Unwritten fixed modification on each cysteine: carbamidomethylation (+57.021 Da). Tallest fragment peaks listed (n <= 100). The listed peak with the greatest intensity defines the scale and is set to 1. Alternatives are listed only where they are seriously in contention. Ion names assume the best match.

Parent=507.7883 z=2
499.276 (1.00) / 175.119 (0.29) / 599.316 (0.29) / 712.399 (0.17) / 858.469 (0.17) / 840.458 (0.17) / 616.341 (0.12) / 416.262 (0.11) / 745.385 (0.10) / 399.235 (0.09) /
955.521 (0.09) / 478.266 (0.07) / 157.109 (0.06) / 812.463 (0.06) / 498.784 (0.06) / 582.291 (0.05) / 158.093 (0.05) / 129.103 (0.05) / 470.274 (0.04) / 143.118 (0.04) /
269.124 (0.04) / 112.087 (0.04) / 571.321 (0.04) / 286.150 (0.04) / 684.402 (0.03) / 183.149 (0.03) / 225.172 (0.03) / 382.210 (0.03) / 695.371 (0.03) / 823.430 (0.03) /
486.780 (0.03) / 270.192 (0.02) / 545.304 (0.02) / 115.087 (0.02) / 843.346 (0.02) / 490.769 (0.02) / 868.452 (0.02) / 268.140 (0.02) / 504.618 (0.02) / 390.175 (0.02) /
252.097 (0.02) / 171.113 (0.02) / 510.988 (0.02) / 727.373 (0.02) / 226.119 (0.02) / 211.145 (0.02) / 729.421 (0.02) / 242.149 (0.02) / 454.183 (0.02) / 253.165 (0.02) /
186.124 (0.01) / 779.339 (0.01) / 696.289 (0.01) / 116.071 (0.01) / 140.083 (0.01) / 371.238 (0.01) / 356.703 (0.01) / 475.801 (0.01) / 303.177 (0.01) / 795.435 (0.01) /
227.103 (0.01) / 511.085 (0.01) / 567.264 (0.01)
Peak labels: immonium R-NH3 112.087, y1-H2O 157.109, y1-NH3 158.093, y1 175.119, int LQ 242.149, b2-NH3 253.165, b2 270.192, y2-NH3 286.150, y2 303.177, b6++ 356.703, a3 371.238, b3-NH3 382.210, b3 399.235, y3 416.262, b4 470.274, precursor-H2O++ 498.784, precursor-NH3++ 499.276, y4 545.304, a5 571.321, b5-NH3 582.291, b5 599.316, y5 616.341, a6 684.402, b6-NH3 695.371, b6 712.399, y6-H2O 727.373, y6 745.385, a7 812.463, b7-NH3 823.430, b7 840.458, y7 858.469
Putative peptide: RLEAELQR 99%
Share of listed intensity explained: 81%
Neutral mass: 1013.562 Da

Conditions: Recorded for this sample: run type: standard. Fragmentation technique: HCD. Origin: chemical peptide synthesis.